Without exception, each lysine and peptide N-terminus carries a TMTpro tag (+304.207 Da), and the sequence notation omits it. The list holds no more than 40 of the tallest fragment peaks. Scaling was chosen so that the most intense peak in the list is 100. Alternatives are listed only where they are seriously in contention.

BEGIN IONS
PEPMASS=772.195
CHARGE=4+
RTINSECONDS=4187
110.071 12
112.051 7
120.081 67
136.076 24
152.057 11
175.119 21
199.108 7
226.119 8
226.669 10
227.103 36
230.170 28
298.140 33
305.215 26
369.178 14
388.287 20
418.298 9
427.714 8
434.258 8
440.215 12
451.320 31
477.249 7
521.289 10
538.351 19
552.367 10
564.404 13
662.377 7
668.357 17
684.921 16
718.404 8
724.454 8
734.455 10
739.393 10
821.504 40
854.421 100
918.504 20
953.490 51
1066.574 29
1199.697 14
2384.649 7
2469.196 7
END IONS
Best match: ESFADVLPEAAALVKDPSVSK, probability 0.99
PTMs: only the fixed ones; Elemental formula: C121[13C]21H232N26[15N]6O42; Theoretical neutral mass: 3084.7529 Da; Cleavages seen: 13 of 20; Observed mass: 3084.751 Da; Residues whose order the peaks leave open: P8-L13, K15-D16, S18-V19
Peak annotations:
854.421	b5
120.081	immonium F
953.490	b6
821.504	y5
227.103	internal PE
298.140	internal PEA
451.320	y1
1066.574	b7
305.215	whole tag
538.351	y2
668.357	b3
684.921	y7(2+)
369.178	internal PEAA
440.215	internal PEAAA
739.393	b4
734.455	y8(2+)
521.289	b2
434.258	b1
724.454	y4
199.108	internal PE-CO

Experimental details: This sample is of Homo sapiens origin. Sample details: strain: LNCaP; material: nuclear lysate. Proteins were subjected to digestion with trypsin. For these measurements the instrument was Orbitrap Exploris 480 and fragmentation was done by HCD.